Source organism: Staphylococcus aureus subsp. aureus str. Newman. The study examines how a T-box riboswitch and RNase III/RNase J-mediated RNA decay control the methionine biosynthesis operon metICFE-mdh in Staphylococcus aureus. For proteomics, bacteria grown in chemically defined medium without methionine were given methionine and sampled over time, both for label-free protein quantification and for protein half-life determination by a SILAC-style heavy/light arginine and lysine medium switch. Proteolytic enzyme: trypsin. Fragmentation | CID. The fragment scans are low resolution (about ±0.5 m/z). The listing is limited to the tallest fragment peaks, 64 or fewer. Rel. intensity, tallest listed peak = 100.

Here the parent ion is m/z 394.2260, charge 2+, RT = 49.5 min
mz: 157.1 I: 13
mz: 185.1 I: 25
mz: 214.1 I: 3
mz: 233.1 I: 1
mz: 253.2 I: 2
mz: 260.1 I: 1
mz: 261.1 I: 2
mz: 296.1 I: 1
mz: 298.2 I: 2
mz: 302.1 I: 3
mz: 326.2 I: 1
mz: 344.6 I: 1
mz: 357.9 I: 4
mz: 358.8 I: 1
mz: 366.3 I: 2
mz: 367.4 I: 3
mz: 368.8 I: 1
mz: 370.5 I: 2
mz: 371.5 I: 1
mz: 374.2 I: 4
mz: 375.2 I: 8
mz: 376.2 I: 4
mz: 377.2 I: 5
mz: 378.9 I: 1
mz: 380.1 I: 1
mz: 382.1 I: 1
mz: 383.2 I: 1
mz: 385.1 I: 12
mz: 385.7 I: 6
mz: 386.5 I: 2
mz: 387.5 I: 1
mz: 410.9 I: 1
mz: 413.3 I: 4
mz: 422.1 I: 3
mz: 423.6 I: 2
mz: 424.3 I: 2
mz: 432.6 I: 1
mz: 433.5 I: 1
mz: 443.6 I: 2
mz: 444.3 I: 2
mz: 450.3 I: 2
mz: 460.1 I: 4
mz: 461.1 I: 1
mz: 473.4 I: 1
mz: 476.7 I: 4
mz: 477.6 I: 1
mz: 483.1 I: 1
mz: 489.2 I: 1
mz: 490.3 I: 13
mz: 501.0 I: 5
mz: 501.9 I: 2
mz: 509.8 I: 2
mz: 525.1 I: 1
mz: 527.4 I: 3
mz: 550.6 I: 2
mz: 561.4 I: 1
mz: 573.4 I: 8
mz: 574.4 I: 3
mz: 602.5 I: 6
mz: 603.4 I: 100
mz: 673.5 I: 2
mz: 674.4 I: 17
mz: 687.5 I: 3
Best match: LAIDYGK(+8) (confidence 0.95)
Modifications: a heavy SILAC label on K7; Molecular formula: C30[13C]6H58N6[15N]2O11; Precursor mass error: +0.9 ppm; Intensity explained: 60%; Bonds covered: 4 of 6; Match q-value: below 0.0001; Taxon: Staphylococcus aureus; Order not fixed by the main ion series: Y5-K7
Fragment assignments: 157.1 is a2, 185.1 is b2, 298.2 is b3, 375.2 is y3, 385.1 is p-H2O 2+, 413.3 is b4, 490.3 is y4, 603.4 is y5, 674.4 is y6